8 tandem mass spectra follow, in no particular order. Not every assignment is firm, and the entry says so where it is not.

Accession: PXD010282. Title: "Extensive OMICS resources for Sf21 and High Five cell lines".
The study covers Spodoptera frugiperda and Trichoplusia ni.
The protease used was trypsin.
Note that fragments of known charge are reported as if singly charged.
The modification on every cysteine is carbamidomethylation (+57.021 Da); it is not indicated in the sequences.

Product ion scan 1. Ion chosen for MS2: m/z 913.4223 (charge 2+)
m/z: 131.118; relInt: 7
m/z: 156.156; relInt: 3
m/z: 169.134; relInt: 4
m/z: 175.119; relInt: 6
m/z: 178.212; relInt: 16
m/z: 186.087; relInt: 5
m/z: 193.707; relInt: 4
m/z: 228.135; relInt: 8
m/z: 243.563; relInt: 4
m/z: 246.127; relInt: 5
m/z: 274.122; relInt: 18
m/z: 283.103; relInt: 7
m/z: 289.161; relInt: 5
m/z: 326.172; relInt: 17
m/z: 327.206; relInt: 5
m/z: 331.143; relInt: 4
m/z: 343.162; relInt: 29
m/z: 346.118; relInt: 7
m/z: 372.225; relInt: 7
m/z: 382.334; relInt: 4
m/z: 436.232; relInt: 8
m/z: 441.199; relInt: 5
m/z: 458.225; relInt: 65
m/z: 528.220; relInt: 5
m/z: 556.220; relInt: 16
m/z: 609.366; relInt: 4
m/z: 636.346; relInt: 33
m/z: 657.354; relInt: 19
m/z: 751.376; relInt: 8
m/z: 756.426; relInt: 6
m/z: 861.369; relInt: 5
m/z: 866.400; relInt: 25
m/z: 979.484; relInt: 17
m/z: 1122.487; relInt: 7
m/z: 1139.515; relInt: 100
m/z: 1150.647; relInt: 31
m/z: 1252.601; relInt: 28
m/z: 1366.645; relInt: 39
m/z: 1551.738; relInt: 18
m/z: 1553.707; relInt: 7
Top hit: ICGQNICLDDSIFNR at M+1
Confidence: 99%
Peak assignments: y1+ 175.119; y2+ 289.161; y3+ 436.232; y5+ 636.346; y6+ 751.376; y7+ 866.400; y8+ 979.484; y9+ 1139.515; y10+ 1252.601; y11+ 1366.645; b2+ 274.122; b3+ 331.143; y9-NH3+ 1122.487; b5-NH3+ 556.220; a2+ 246.127; internal-GQ 186.087; internal-NI 228.135; internal-CGQ 346.118

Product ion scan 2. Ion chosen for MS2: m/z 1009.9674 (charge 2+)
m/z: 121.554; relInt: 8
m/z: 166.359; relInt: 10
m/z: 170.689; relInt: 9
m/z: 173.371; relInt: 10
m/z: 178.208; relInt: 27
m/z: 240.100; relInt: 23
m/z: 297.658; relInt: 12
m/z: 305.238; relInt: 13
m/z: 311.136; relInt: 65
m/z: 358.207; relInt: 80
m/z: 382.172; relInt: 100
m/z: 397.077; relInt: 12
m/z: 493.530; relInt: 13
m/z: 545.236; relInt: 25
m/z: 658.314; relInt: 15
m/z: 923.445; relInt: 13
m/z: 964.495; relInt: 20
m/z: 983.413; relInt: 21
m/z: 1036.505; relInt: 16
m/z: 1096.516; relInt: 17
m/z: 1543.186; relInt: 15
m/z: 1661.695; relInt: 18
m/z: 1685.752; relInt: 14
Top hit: AN[Ammonia-loss]AAAYLQHLTYMDDPNK
Confidence: 40%
Not ruled out: other 60%
Peak assignments: y3+ 358.207; y8+ 983.413; y9+ 1096.516; b3+ 240.100; b4+ 311.136; b5+ 382.172; b6+ 545.236; b7+ 658.314; b9+ 923.445; b10+ 1036.505; b15+ 1661.695

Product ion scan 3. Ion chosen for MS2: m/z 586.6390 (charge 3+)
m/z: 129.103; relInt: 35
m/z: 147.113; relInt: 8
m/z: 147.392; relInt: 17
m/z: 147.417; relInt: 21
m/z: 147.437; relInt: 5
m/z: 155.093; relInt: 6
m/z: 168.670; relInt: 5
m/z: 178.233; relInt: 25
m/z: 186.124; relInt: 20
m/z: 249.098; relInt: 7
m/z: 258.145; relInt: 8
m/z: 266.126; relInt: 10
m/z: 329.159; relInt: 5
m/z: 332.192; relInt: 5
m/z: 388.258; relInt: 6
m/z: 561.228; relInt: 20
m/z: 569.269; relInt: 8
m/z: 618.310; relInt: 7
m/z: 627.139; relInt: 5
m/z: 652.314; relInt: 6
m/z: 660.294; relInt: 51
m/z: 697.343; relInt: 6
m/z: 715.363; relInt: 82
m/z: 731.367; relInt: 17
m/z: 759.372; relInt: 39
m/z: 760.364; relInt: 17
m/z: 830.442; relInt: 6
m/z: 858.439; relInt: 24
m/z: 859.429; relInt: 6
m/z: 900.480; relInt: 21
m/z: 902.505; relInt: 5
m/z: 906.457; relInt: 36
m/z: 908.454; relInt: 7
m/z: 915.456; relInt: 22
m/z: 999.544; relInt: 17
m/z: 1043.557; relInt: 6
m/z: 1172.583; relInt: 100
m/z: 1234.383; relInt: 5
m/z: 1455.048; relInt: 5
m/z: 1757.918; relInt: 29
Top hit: RDDSSVVVGKPN[Deamidated]DIQK
Confidence: 95%
Mass error: -0.2 ppm
Peak assignments: y1+ 147.113; y3+ 388.258; y5+ 618.310; y6+ 715.363; y8+ 900.480; y9+ 999.544; b5+ 561.228; b6+ 660.294; b7+ 759.372; b8+ 858.439; b9+ 915.456; b10+ 1043.557; y1-H2O+ 129.103; y2-NH3+ 258.145; y6-H2O+ 697.343; a7+ 731.367; a8+ 830.442; parent+ 1757.918; internal-GK 186.124

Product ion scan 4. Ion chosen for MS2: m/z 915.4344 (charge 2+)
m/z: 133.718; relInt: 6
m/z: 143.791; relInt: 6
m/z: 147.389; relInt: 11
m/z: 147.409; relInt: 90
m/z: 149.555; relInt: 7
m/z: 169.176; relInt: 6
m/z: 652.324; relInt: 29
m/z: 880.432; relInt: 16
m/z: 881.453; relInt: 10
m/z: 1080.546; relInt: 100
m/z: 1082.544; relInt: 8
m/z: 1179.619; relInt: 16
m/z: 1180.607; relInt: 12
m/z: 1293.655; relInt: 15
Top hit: TDDGFNVSIIDGMAAFR at M+1
Confidence: 90%
Peak assignments: y6+ 652.324; y8+ 880.432; y10+ 1080.546; y11+ 1179.619; y12+ 1293.655

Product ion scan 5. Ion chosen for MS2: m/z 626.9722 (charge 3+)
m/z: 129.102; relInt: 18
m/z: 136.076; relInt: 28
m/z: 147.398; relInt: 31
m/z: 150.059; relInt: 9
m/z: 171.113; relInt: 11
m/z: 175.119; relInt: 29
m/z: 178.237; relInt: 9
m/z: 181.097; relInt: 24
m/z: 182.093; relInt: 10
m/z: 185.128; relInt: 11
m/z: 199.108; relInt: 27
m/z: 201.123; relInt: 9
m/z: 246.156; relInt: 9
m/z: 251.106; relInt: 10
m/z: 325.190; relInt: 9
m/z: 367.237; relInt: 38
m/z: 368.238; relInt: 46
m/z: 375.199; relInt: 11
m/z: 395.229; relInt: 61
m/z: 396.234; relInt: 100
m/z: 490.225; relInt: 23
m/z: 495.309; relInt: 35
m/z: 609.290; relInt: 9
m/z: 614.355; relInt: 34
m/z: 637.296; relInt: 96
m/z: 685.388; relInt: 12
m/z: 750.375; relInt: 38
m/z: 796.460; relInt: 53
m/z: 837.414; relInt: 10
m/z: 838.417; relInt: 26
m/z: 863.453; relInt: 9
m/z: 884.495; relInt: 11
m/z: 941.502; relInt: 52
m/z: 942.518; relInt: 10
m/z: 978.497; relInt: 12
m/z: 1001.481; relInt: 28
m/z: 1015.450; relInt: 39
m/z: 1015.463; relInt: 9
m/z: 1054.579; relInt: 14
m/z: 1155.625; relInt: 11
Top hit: DKDIHYQDLLFDEAR at M+1
Confidence: 99%
Peak assignments: y1+ 175.119; y2+ 246.156; y3+ 375.199; y4+ 490.225; y5+ 637.296; y6+ 750.375; y7+ 863.453; y8+ 978.497; b5+ 609.290; b8+ 1015.450; Imm-Y 136.076

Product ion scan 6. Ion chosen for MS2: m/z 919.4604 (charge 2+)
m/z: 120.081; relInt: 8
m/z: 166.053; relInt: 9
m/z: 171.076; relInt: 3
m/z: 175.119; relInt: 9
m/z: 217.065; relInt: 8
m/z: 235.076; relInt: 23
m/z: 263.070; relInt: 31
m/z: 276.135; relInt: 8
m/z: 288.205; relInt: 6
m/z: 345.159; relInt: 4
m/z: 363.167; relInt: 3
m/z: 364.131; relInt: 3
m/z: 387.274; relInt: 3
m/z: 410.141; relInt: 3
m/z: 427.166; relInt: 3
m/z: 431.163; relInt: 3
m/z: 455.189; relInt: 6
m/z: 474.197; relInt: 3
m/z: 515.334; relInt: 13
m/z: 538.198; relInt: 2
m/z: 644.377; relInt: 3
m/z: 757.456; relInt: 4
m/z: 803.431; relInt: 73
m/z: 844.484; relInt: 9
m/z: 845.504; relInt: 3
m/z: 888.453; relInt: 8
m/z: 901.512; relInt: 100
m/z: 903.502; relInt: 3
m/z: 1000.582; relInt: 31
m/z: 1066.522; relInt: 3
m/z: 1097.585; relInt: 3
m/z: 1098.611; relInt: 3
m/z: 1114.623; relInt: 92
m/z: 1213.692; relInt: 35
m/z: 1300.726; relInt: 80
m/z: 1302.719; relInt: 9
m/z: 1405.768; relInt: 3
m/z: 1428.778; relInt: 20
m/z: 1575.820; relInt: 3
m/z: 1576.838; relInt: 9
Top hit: N[Deamidated]M[Oxidation]FQSVNVGSLEQVIR
Confidence: 99%
Mass error: +1.2 ppm
Peak assignments: y1+ 175.119; y2+ 288.205; y3+ 387.274; y4+ 515.334; y5+ 644.377; y6+ 757.456; y7+ 844.484; y8+ 901.512; y9+ 1000.582; y10+ 1114.623; y11+ 1213.692; y12+ 1300.726; y13+ 1428.778; y14+ 1575.820; b2+ 263.070; b3+ 410.141; b4+ 538.198; y10-NH3+ 1097.585; b4-CH4SO+ 474.197; a2+ 235.076; internal-FQ 276.135; internal-FQS-H2O 345.159; internal-FQS 363.167; Imm-F 120.081

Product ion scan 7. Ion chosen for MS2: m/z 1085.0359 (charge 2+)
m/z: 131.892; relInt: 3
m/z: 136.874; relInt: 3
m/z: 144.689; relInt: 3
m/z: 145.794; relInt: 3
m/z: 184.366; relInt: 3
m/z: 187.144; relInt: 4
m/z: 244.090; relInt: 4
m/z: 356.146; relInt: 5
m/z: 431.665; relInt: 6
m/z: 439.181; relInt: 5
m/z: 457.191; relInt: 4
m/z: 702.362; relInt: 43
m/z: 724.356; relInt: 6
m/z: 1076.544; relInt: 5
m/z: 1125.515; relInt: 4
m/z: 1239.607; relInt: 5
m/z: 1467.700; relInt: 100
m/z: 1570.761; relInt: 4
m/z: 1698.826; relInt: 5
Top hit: TLQQQTFQIEIDPEETVK + a sodium ion in place of a proton (+21.982 Da) (site open)
Confidence: 40%
Not ruled out: other 60%
Peak assignments: y6+ 702.362; y13+ 1570.761; y14+ 1698.826; b10+ 1239.607; b12+ 1467.700; a2+ 187.144; parent-NH3++ 1076.544; internal-PEE 356.146; internal-PEET 457.191

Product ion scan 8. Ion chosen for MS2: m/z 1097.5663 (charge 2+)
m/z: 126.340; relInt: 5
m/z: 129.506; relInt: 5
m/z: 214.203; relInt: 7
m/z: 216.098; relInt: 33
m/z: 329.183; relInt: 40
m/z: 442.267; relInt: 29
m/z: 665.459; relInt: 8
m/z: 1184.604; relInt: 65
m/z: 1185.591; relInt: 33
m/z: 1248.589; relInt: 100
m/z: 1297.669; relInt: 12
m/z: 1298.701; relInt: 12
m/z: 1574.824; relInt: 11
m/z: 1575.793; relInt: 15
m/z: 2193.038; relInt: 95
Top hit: TNLIINYLPQTM[Oxidation]TQEEIR at M+1
Confidence: 55%
Not ruled out: other 45%
Peak assignments: y10+ 1248.589; b2+ 216.098; b3+ 329.183; b4+ 442.267; y11-CH4SO+ 1297.669